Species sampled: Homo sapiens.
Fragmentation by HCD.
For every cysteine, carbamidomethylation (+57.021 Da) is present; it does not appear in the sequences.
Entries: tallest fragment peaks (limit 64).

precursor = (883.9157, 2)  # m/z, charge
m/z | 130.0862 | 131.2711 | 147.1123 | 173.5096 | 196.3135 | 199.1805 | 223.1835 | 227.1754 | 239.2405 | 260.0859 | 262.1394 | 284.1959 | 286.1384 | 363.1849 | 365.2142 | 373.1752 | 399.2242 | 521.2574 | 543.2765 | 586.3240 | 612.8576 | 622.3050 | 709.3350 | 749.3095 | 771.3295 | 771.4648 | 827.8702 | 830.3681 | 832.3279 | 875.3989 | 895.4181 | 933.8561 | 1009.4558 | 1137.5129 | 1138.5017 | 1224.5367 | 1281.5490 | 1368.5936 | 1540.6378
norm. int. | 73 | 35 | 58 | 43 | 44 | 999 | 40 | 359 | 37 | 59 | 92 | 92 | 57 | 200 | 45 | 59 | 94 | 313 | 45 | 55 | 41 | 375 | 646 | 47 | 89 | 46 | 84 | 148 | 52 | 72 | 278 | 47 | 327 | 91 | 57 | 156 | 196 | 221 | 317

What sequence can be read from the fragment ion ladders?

With a charge of 2+, the precursor at m/z 883.9157 amounts to 1765.817 Da as a neutral molecule.

With water plus a proton (19.018) as the starting point, the y ladder from the C-terminus reads:
y1 147.1123: +128.0945 = K
y2 262.1394: +115.0271 = D
y3 363.1849: +101.0455 = T
y5 521.2574: +158.0725 = perhaps A + S, or G + T (order unknown)
y6 622.3050: +101.0476 = T
y7 709.3350: +87.0300 = S
y8 895.4181: +186.0831 = W
y9 1009.4558: +114.0377 = N
y10 1137.5129: +128.0571 = Q
y11 1224.5367: +87.0238 = S
y12 1281.5490: +57.0123 = G
y13 1368.5936: +87.0446 = S
y15 1540.6378: +172.0442 = perhaps D + G (order unknown)
Last y ion to whole peptide (MH+): 226.19 = maybe L/I + L/I

Here is the b series, read from the N-terminus and starting from a proton (1.007):
b2 227.1754: +226.1681 = maybe L/I + L/I
b3 284.1959: +57.0205 = G
b4 399.2242: +115.0283 = D
b6 543.2765: +144.0523 = perhaps G + S (order unknown)

These singly charged ions give only part of the sequence: {226.1681}GDSGSQNWST{158.0725}TDK.

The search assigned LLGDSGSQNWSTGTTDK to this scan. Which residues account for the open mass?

LL weighs 226.168, for the gap of 226.1681.
GT weighs 158.069, for the gap of 158.0725.
Calculated mass 1765.812 Da; observed 1765.817 Da.

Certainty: 0.99
Peak identities:
* 130.0862 = y1-NH3
* 147.1123 = y1
* 199.1805 = a2
* 227.1754 = b2
* 260.0859 = int. GDS
* 262.1394 = y2
* 284.1959 = b3
* 286.1384 = int. LGD
* 363.1849 = y3
* 399.2242 = b4
* 521.2574 = y5
* 543.2765 = b6
* 622.3050 = y6
* 709.3350 = y7
* 875.3989 = parent-NH3++
* 895.4181 = y8
* 1009.4558 = y9
* 1137.5129 = y10
* 1224.5367 = y11
* 1281.5490 = y12
* 1368.5936 = y13
* 1540.6378 = y15